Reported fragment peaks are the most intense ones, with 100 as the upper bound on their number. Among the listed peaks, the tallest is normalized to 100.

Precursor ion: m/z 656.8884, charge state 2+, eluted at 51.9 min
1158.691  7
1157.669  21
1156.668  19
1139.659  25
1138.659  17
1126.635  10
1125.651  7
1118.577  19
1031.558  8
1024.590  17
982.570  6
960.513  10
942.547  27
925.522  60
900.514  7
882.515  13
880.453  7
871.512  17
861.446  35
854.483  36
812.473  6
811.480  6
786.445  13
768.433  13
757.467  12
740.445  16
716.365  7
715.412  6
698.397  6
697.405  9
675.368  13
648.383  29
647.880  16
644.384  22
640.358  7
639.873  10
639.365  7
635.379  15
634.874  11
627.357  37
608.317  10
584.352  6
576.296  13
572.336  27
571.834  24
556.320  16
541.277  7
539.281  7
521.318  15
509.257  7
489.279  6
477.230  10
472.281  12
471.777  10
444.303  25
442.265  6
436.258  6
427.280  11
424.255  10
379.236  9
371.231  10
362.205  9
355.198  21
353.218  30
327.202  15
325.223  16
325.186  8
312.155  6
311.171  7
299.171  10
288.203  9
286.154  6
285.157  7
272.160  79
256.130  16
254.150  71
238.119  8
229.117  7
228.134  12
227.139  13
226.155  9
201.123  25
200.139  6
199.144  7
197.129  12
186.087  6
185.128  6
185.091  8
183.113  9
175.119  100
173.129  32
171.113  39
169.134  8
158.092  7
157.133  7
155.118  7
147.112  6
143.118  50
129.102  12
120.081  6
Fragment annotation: 175.119 (y1), 444.303 (y3), 644.384 (y5), 757.467 (y6), 379.236 (y6(2+)), 871.512 (y7), 436.258 (y7(2+)), 942.547 (y8), 471.777 (y8(2+)), 571.834 (y10(2+)), 171.113 (b2), 272.160 (b3), 371.231 (b4), 442.265 (b5), 1138.659 (b11), 158.092 (y1-NH3), 427.280 (y3-NH3), 627.357 (y5-NH3), 854.483 (y7-NH3), 925.522 (y8-NH3), 1024.590 (y9-NH3), 254.150 (b3-H2O), 353.218 (b4-H2O), 424.255 (b5-H2O), 539.281 (b6-NH3), 143.118 (a2), 647.880 (prec-H2O(2+)), 157.133 (internal-LA-CO), 173.129 (internal-TV-CO), 183.113 (internal-TV-H2O), 185.128 (internal-LA), 186.087 (internal-AN), 200.139 (internal-NL-CO), 201.123 (internal-TV), 228.134 (internal-NL), 285.157 (internal-VAN), 299.171 (internal-ANL), 472.281 (y8(2+) 13C), 572.336 (y10(2+) 13C)
Sequence: GLTVANLAELRR, probability 99%
Formula: C56H101N19O17
Monoisotopic mass: 1311.7623 Da
Error: -0.0 ppm
Backbone bonds with an ion: 8 of 11
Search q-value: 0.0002
Taxon: Mycobacterium tuberculosis

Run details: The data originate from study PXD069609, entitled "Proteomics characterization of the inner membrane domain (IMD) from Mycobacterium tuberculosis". Source species: Mycobacterium tuberculosis TBR27. Sample details: material: inner membrane domain fraction; medium: Middlebrook 7H9 with OADC. The protease here was trypsin. Acquisition instrument: Q Exactive.